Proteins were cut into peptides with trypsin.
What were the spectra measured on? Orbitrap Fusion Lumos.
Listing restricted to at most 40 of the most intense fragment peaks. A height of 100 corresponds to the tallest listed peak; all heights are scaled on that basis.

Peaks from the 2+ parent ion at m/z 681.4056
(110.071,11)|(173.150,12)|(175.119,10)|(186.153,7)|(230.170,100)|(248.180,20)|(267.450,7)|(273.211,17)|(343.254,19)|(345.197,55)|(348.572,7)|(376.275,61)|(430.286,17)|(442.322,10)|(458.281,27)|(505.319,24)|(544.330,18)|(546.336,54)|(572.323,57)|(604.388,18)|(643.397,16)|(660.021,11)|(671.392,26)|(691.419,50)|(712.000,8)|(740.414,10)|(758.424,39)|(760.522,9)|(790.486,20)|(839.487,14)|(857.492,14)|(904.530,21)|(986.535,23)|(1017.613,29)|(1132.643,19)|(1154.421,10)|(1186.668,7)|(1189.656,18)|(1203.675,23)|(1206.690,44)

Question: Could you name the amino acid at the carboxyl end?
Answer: It is lysine (K).

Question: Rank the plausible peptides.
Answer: [+229.1629]-DLNVSVEK[+229.1629] (0.99)

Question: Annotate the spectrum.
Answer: [(230.170, "cleaved tag"), (345.197, "b1"), (376.275, "y1"), (430.286, "a2"), (458.281, "b2"), (505.319, "y2"), (544.330, "a3"), (572.323, "b3"), (604.388, "y3"), (643.397, "a4"), (671.392, "b4"), (691.419, "y4"), (740.414, "b5-H2O"), (758.424, "b5"), (790.486, "y5"), (839.487, "b6-H2O"), (857.492, "b6"), (904.530, "y6"), (986.535, "b7"), (1017.613, "y7")]

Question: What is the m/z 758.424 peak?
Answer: m/z 758.424 is assigned as b5, that is, the first 5 residues (DLNVS), charge 1+.